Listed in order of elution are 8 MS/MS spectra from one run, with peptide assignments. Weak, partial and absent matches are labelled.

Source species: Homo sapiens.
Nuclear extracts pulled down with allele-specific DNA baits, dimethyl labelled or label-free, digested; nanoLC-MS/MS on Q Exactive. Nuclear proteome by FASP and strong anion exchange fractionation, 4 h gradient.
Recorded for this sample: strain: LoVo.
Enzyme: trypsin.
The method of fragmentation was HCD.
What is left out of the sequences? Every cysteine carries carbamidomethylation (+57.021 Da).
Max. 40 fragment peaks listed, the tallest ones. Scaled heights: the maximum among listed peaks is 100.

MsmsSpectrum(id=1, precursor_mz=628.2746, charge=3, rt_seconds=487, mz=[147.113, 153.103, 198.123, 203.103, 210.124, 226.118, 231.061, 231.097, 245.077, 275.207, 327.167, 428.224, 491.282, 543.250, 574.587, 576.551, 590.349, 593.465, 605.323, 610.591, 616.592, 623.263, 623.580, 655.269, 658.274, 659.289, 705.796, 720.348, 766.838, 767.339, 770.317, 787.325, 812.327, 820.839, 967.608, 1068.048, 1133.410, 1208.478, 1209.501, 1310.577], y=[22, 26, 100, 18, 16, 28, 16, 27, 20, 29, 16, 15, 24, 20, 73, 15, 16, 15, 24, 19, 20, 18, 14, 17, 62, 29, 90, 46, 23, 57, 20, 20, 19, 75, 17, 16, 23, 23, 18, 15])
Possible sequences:
#1 (+43.01)-KATETTDEDEDGGSEKK: very high, 99%
Source protein: Lysine-specific histone demethylase 2 (KDM1B, Q8NB78); Neutral mass: 1881.802 Da
Assigned peaks: 147.11 [y1]; 226.12 [b2-NH3]; 275.21 [y2]; 327.17 [b3-NH3]; 491.28 [y4]; 605.32 [y6]; 655.27 [y12 2+]; 705.80 [y13 2+]; 720.35 [y7]; 770.32 [y14 2+]; 812.33 [y15-NH3 2+]; 820.84 [y15 2+]; 1208.48 [y11]

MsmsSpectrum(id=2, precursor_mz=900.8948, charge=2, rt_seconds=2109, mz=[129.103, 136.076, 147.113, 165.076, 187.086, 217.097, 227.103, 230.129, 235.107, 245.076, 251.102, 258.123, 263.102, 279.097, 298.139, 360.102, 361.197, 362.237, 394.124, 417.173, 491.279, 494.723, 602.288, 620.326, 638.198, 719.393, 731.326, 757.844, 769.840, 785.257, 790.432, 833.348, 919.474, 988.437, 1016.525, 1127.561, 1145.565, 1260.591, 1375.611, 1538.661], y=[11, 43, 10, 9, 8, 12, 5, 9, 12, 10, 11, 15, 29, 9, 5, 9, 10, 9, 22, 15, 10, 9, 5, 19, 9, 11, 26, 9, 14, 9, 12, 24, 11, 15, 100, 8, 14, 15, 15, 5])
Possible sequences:
#1 FDYDDEPEAVEESKK: very high, 99%
Source protein: SR-related and CTD-associated factor 4 (SCAF4, O95104); Neutral mass: 1799.775 Da
Assigned peaks: 129.10 [y1-H2O]; 136.08 [Y immonium]; 147.11 [y1]; 227.10 [internal-EP]; 235.11 [a2]; 245.08 [internal-DE]; 251.10 [internal-DY-CO]; 263.10 [b2]; 279.10 [internal-DY]; 298.14 [internal-PEA]; 360.10 [internal-DDE]; 362.24 [y3]; 394.12 [internal-DYD]; 491.28 [y4]; 620.33 [y5]; 638.20 [b5-H2O]; 719.39 [y6]; 769.84 [y13 2+]; 785.26 [b6]; 790.43 [y7]; 919.47 [y8]; 1016.53 [y9]; 1127.56 [y10-H2O]; 1145.57 [y10]; 1260.59 [y11]; 1375.61 [y12]; 1538.66 [y13]

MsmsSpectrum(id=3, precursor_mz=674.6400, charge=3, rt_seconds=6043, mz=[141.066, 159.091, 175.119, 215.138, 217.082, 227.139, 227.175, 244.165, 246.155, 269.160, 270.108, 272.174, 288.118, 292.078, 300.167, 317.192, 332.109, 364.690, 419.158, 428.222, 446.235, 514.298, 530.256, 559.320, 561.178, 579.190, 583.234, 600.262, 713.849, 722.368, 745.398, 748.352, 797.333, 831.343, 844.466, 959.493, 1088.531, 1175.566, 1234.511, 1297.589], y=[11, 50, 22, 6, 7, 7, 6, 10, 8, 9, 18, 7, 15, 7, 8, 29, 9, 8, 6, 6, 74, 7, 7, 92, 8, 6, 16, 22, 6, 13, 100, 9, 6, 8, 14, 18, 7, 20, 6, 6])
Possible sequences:
#1 GTEMCPK(+43.01)SEDVWLEAAR: very high, 99%
Source protein: Pre-mRNA-processing factor 6 (PRPF6, O94906); Neutral mass: 2020.898 Da
Assigned peaks: 141.07 [b2-H2O]; 159.09 [W immonium]; 175.12 [y1]; 217.08 [internal-SE]; 246.16 [y2]; 269.16 [internal-PK(+43.01)]; 270.11 [b3-H2O]; 288.12 [b3]; 292.08 [internal-MC]; 300.17 [y3-NH3]; 317.19 [y3]; 332.11 [internal-SED]; 364.69 [y6-NH3 2+]; 419.16 [b4]; 428.22 [y4-H2O]; 446.24 [y4]; 559.32 [y5]; 561.18 [b5-H2O]; 579.19 [b5]; 600.26 [internal-PK(+43.01)SED]; 713.85 [y12-NH3 2+]; 722.37 [y12 2+]; 745.40 [y6]; 844.47 [y7]; 959.49 [y8]; 1088.53 [y9]; 1175.57 [y10]

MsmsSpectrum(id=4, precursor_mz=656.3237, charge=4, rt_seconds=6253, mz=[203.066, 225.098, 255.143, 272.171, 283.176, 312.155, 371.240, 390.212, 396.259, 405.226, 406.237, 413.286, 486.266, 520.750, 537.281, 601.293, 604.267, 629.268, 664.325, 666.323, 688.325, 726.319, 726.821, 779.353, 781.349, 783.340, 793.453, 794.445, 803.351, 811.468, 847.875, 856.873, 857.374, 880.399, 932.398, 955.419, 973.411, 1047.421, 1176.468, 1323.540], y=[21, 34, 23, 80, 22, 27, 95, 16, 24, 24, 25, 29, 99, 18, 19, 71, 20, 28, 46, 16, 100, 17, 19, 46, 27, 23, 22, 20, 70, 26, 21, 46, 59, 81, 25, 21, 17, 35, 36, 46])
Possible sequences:
#1 (+43.01)-KKLPVDSVFNKFEDEDSDDVPR: very high, 99%
Source protein: RNA-binding protein 25 (RBM25, P49756); Neutral mass: 2621.266 Da
Assigned peaks: 203.07 [internal-DS]; 255.14 [y2-NH3]; 272.17 [y2]; 283.18 [b2-NH3]; 312.16 [internal-PVD]; 371.24 [y3]; 390.21 [internal-FNK]; 396.26 [b3-NH3]; 406.24 [b7 2+]; 413.29 [b3]; 486.27 [y4]; 537.28 [internal-FNKF]; 601.29 [y5]; 688.33 [y6]; 726.32 [y12 2+]; 726.82 [y12 2+ iso1]; 783.34 [y13 2+]; 793.45 [b7-H2O]; 794.45 [b7-NH3]; 803.35 [y7]; 811.47 [b7]; 847.88 [y14-H2O 2+]; 856.87 [y14 2+]; 857.37 [y14 2+ iso1]; 932.40 [y8]; 1047.42 [y9]; 1176.47 [y10]; 1323.54 [y11]

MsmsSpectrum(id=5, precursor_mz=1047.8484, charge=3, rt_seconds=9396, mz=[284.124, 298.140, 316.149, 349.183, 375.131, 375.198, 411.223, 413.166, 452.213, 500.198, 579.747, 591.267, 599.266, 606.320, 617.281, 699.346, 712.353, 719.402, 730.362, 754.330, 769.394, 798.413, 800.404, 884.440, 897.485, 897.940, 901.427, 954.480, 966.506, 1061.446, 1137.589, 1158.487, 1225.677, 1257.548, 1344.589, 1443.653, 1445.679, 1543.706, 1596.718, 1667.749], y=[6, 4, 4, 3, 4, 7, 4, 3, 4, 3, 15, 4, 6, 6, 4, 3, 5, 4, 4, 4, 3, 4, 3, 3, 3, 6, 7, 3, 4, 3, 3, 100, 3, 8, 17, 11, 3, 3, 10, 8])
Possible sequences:
#1 ETAESVLK(+43.01)KPVVDCVVSVPCFYTDAER: moderate, 70%
#2 ETAESVLKK(+43.01)PVVDCVVSVPCFYTDAER: very low, 20%
The fragments leave the site open.
Source protein: Heat shock 70 kDa protein 4 (HSPA4, P34932); Neutral mass: 3140.523 Da
Assigned peaks, taking the likeliest candidate: 284.12 [b3-H2O]; 298.14 [internal-ESV-H2O]; 316.15 [internal-ESV]; 375.13 [internal-VDC]; 375.20 [y3]; 411.22 [internal-PVVD]; 413.17 [b4-H2O]; 500.20 [b5-H2O]; 579.75 [y9 2+]; 591.27 [y5]; 599.27 [b6-H2O]; 617.28 [b6]; 712.35 [b7-H2O]; 730.36 [b7]; 754.33 [y6]; 800.40 [b14 2+]; 884.44 [b8-NH3]; 1158.49 [y9]; 1225.68 [b11]; 1257.55 [y10]; 1344.59 [y11]; 1443.65 [y12]

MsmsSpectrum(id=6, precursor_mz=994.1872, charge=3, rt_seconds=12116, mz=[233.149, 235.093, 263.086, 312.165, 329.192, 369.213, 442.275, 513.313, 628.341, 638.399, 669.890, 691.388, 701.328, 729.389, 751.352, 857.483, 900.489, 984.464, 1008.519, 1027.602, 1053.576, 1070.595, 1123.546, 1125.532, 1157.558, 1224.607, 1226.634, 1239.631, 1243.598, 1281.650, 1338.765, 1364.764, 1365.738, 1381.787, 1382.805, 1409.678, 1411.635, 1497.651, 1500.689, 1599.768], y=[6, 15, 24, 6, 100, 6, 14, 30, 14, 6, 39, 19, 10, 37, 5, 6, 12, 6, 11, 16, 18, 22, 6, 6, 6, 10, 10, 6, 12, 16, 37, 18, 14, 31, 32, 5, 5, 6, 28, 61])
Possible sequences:
#1 MMITSQDVLHSWAVPTLGLK(+43.01)TDAIPGR: moderate, 80%
#2 (+43.01)-MMITSQDVLHSWAVPTLGLKTDAIPGR: very low, 10%
The fragments leave the site open.
Source protein: Cytochrome c oxidase subunit 2 (MT-CO2, P00403); Neutral mass: 2979.540 Da
Assigned peaks, taking the likeliest candidate: 235.09 [a2]; 263.09 [b2]; 312.17 [y3-NH3]; 329.19 [y3]; 369.21 [internal-AVPT]; 442.28 [y4]; 513.31 [y5]; 628.34 [y6]; 691.39 [y13 2+]; 729.39 [y7]; 900.49 [y8]; 1053.58 [y10-NH3]; 1070.60 [y10]; 1243.60 [b11]; 1364.76 [y13-NH3]; 1381.79 [y13]; 1411.64 [b12-H2O]; 1500.69 [b13]; 1599.77 [b14]

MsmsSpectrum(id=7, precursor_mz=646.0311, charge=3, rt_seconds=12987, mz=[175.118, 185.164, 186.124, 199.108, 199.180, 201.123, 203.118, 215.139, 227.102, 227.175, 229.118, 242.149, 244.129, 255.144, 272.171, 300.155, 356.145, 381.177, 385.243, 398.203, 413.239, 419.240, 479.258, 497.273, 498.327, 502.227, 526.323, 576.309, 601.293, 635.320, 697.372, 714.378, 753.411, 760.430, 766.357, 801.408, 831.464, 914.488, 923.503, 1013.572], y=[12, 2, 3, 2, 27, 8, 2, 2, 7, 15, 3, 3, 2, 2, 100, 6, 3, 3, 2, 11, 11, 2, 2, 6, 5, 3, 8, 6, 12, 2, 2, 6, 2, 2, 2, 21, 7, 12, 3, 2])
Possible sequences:
#1 LIEGLPEK(+43.01)VLSLVDDPR: moderate, 80%
#2 (+43.01)-LIEGLPEKVLSLVDDPR: very low, 20%
The fragments leave the site open.
Source protein: Large ribosomal subunit protein mL37 (MRPL37, Q9BZE1); Neutral mass: 1935.071 Da
Assigned peaks, taking the likeliest candidate: 175.12 [y1]; 199.11 [internal-PE-CO]; 199.18 [a2]; 201.12 [internal-LS]; 227.10 [internal-PE]; 227.18 [b2]; 255.14 [y2-NH3]; 272.17 [y2]; 300.16 [internal-IEG]; 385.24 [a4]; 398.20 [internal-PEK(+43.01)]; 413.24 [b4]; 497.27 [internal-PEK(+43.01)V]; 498.33 [a5]; 502.23 [y4]; 526.32 [b5]; 601.29 [y5]; 697.37 [y12-NH3 2+]; 714.38 [y6]; 753.41 [y13-H2O 2+]; 801.41 [y7]; 914.49 [y8]

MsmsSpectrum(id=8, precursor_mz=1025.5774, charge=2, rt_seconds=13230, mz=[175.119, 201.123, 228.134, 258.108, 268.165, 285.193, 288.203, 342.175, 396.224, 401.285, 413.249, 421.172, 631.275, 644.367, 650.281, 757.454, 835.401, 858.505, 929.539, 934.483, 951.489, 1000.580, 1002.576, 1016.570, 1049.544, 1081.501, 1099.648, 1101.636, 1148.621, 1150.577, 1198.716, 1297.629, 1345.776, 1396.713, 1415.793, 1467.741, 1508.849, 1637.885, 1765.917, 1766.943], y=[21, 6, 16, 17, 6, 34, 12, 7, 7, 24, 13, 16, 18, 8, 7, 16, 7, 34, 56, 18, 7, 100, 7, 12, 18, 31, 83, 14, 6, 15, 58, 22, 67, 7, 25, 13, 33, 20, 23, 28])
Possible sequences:
#1 (+43.01)-LKQEYFVVAATLQDIIR: high, 90%
Neutral mass: 2049.140 Da
Assigned peaks: 175.12 [y1]; 258.11 [internal-QE]; 268.17 [b2-NH3]; 285.19 [b2]; 288.20 [y2]; 396.22 [b3-NH3]; 401.29 [y3]; 413.25 [b3]; 421.17 [internal-QEY]; 644.37 [y5]; 757.45 [y6]; 835.40 [b6-NH3]; 858.51 [y7]; 929.54 [y8]; 934.48 [b7-NH3]; 951.49 [b7]; 1000.58 [y9]; 1016.57 [parent-H2O 2+]; 1099.65 [y10]; 1198.72 [y11]; 1345.78 [y12]; 1508.85 [y13]; 1637.89 [y14]; 1765.92 [y15]